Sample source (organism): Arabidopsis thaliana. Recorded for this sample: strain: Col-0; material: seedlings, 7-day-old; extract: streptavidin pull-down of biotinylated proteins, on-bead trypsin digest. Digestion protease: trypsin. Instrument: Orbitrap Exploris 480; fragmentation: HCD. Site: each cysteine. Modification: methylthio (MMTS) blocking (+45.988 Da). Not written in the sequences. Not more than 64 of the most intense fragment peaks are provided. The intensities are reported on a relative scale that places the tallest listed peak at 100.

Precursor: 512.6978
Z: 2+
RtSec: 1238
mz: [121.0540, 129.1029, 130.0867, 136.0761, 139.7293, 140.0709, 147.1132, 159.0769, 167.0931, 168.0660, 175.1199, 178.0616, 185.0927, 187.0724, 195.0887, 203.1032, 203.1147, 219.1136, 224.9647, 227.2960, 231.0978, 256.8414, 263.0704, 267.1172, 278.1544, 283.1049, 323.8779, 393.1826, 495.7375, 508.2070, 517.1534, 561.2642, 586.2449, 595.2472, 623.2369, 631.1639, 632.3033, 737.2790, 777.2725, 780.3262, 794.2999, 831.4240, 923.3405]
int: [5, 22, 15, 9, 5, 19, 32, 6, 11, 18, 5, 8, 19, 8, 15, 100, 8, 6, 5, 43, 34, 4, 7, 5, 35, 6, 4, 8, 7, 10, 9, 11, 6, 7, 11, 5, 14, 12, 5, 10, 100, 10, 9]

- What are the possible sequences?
  TEGNDDDMK, 99%

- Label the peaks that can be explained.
  y7 = 794.2999; a2 = 203.1032; y2 = 278.1544; b2 = 231.0978; y1 = 147.1132; y1-H2O = 129.1029; y1-NH3 = 130.0867; y6 = 737.2790; y5 = 623.2369; y4 = 508.2070; y8 = 923.3405; int EG = 187.0724; y3 = 393.1826; int EG-CO = 159.0769; y7-NH3 = 777.2725

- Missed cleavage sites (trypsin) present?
  Missed sites: 0.

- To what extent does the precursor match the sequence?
  Theoretical m/z = 512.6980, thus error = -0.4 ppm.

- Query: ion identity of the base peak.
  m/z 794.2999 is y7: the last 7 residues (GNDDDMK), charge 1+.